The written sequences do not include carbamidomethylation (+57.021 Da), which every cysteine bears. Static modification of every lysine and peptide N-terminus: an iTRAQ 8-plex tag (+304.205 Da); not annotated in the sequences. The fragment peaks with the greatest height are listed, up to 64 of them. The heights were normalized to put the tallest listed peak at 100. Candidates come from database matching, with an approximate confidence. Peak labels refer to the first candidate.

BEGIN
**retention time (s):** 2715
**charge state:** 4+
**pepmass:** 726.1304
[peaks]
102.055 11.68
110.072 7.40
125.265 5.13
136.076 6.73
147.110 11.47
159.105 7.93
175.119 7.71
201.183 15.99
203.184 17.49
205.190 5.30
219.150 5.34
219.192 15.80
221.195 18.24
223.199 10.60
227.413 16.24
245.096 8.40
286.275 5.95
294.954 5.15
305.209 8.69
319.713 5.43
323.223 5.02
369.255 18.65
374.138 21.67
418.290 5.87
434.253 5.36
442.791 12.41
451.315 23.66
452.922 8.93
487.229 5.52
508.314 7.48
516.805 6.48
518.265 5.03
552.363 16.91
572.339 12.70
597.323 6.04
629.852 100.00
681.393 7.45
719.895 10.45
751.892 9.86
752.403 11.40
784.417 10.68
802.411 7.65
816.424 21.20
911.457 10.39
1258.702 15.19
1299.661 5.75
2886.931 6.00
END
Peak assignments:
451.315 → y1 +K
552.363 → y2 +T
681.393 → y3 +E
911.457 → y5 +DD
369.255 → b1^2 +K
442.791 → b2^2 +F
508.314 → b3^2 +M
572.339 → b4^2 +Q
1258.702 → b5 +D
629.852 → b5^2
751.892 → b7^2 +PM[+15.9949]
816.424 → b8^2 +E
245.096 → internal PM[+15.9949]
374.138 → internal PM[+15.9949]E
102.055 → imm(E)
305.209 → intact tag
Matches: {"KFMQDPM[+15.9949]EIFVDDETK": "99%"}
Mods: oxidation on M7 | Precursor error: -4.9 ppm | Bond coverage: 11 of 15 | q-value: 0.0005 | Protein: Spliceosome RNA helicase DDX39B (DDX39B, A0A452DQY2) | Protein positions: 241-256 | Organism: Capra hircus | Measured neutral mass: 2900.492 Da | Residues the ladder does not order: P6-M7, I9-V11

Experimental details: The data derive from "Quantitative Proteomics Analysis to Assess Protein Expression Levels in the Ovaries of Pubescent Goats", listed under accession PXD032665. Sample source (organism): Capra hircus. Cleavage enzyme: trypsin. Instrument: Q Exactive HF.